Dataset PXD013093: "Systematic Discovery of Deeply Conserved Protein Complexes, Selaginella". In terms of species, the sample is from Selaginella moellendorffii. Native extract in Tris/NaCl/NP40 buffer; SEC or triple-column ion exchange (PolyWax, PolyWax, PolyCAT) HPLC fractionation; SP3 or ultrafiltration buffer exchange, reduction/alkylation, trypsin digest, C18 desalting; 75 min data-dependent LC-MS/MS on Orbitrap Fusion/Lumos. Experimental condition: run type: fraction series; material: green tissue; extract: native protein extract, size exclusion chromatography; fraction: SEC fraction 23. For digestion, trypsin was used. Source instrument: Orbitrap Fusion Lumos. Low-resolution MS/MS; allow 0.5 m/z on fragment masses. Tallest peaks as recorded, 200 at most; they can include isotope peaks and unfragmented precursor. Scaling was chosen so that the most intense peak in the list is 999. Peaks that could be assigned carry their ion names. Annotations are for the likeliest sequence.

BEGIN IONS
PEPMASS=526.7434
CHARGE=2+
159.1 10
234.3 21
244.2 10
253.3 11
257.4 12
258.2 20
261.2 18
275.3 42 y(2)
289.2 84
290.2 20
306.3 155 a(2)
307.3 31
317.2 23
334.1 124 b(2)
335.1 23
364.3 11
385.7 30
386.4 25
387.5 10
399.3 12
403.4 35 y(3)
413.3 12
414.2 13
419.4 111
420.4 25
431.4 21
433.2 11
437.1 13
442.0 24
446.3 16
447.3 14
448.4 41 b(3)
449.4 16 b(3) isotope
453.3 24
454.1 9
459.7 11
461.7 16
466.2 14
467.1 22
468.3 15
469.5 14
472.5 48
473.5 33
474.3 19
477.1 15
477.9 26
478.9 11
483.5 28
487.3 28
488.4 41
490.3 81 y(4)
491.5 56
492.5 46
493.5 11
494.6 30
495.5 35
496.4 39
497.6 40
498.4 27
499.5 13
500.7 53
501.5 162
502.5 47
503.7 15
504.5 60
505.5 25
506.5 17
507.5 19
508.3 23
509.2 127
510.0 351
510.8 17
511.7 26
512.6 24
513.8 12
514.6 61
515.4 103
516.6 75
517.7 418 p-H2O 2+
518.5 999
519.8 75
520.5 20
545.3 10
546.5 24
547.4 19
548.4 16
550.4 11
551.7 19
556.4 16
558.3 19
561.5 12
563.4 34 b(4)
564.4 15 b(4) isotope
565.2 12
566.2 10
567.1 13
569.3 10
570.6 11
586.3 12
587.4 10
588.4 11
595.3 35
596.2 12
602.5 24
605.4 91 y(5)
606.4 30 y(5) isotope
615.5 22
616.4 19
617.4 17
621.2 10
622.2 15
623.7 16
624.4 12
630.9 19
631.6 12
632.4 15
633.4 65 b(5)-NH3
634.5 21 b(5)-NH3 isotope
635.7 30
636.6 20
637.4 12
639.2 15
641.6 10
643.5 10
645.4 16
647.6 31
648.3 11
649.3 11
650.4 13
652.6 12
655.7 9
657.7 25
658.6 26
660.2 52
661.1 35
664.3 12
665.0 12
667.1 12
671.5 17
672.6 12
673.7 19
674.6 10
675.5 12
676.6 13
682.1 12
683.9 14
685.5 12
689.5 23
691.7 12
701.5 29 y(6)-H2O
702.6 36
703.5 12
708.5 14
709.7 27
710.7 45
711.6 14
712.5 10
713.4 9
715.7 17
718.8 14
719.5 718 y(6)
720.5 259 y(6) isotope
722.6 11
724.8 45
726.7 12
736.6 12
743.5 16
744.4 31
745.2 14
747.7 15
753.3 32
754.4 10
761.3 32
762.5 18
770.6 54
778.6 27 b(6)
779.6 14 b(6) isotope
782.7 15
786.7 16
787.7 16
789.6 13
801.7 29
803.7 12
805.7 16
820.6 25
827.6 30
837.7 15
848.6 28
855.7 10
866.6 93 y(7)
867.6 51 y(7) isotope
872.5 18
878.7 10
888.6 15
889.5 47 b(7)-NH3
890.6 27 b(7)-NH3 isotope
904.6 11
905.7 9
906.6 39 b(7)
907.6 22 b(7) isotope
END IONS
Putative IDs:
1. WFNDSQQK, probability 99%
PTMs: none
Calculated monoisotopic mass: 1051.4723 Da
Intensity explained: 32%
Cleavages seen: 7 of 7
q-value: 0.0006
Observed mass: 1051.472 Da